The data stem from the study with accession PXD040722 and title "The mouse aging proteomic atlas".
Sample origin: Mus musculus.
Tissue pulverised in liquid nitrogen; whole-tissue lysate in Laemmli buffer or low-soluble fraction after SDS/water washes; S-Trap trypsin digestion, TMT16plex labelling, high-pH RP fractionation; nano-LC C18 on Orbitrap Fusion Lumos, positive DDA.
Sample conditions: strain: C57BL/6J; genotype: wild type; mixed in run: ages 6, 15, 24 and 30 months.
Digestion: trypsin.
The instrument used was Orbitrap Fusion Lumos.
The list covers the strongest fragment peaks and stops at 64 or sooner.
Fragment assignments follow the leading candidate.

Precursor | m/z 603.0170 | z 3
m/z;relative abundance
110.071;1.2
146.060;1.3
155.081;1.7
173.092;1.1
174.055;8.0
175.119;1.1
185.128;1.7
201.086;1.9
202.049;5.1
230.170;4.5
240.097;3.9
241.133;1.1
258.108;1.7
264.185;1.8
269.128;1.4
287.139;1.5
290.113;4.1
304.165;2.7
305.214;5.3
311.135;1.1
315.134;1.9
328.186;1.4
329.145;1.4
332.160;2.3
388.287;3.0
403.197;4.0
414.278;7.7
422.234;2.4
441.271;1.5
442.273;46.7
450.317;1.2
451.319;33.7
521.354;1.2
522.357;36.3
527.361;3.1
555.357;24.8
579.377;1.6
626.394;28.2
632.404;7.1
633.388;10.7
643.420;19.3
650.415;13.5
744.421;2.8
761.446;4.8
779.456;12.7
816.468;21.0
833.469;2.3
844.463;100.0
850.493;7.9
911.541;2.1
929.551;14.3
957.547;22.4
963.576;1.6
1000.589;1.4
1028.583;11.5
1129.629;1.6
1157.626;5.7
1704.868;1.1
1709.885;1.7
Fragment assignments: 451.32: y1, 522.36: y2, 650.42: y3, 779.46: y4, 850.49: y5, 963.58: y6, 442.27: b1, 555.36: b2, 626.39: b3, 844.46: b4, 957.55: b5, 1028.58: b6, 1157.63: b7, 632.40: y3-H2O, 633.39: y3-NH3, 761.45: y4-H2O, 833.47: y5-NH3, 414.28: a1, 527.36: a2, 816.47: a4, 929.55: a5, 1000.59: a6, 1129.63: a7, 173.09: internal AE-CO, 185.13: internal IA, 201.09: internal AE, 240.10: internal EQ-H2O, 258.11: internal EQ, 290.11: internal AW[Dioxidation], 304.17: internal W[Dioxidation]L-CO, 311.14: internal AEQ-H2O, 329.15: internal AEQ, 332.16: internal W[Dioxidation]L, 403.20: internal IAW[Dioxidation], 110.07: imm(H), 305.21: tag ion
Potential peptides:
- [TMTpro]-HIAW[Dioxidation]LAEQAK[TMTpro] | 0.90
Molecular formula: C70[13C]14H133N17[15N]4O22 | Calculated monoisotopic mass: 1806.0285 Da | Error: +0.4 ppm | Backbone bonds with an ion: 9 of 9 | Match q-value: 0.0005 | Protein: Beta-2-syntrophin (Sntb2, Q61235) | Order not fixed by the main ion series: none